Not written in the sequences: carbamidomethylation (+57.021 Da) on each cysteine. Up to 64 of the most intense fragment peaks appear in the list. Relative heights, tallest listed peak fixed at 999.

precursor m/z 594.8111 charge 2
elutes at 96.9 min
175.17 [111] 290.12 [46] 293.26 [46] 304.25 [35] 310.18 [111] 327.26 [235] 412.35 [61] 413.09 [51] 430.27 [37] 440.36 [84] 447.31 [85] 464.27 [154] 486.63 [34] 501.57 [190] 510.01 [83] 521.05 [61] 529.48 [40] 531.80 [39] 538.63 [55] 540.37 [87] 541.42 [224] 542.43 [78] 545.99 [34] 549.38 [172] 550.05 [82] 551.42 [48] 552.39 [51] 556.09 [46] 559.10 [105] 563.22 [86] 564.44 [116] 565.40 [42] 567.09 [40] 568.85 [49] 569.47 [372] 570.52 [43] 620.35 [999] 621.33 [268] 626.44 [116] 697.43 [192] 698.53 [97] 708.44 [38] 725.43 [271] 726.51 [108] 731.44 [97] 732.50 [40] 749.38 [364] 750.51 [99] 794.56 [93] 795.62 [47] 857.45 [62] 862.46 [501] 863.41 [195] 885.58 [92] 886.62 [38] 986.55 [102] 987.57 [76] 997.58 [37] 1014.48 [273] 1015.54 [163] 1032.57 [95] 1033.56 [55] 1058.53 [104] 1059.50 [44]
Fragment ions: 175.17 y_1; 304.25 y_2; 310.18 b_3-NH3; 327.26 b_3; 412.35 a_4; 440.36 b_4; 447.31 y_3-NH3; 464.27 y_3; 510.01 y_8^2+; 541.42 a_5; 551.42 b_5-H2O; 552.39 b_5-NH3; 563.22 y_4; 569.47 b_5; 570.52 b_5 isotope; 620.35 y_5; 621.33 y_5 isotope; 626.44 b_6; 708.44 b_7-NH3; 725.43 b_7; 726.51 b_7 isotope; 749.38 y_6; 750.51 y_6 isotope; 862.46 y_7; 863.41 y_7 isotope; 885.58 b_8; 886.62 b_8 isotope; 986.55 a_9; 997.58 b_9-NH3; 1014.48 b_9; 1015.54 b_9 isotope; 1058.53 y_9-NH3; 1059.50 y_9-NH3 isotope
Rank 1: LGRLEGVCER
Assignment confidence: 0.90
Calculated mass: 1187.6081 Da
Mass error: -0.4 ppm
Intensity explained: 71%
Protein: EMILIN-1 (EMILIN1, Q9Y6C2)
Location: 727-736
Precursor neutral mass: 1187.608 Da
Order taken from the database: L1-G2

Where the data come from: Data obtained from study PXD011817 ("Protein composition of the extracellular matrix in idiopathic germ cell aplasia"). Sampled organism(s): Homo sapiens. Sample details: material: testis decellularized extracellular matrix; clinical group: idiopathic non-obstructive azoospermia; extract: urea/thiourea/CHAPS/Zwittergent solubilized ECM proteins, tryptic FASP digest. Proteolytic enzyme: trypsin. Measurements were performed with LTQ Orbitrap as the instrument. Low-resolution MS/MS; allow 0.5 m/z on fragment masses.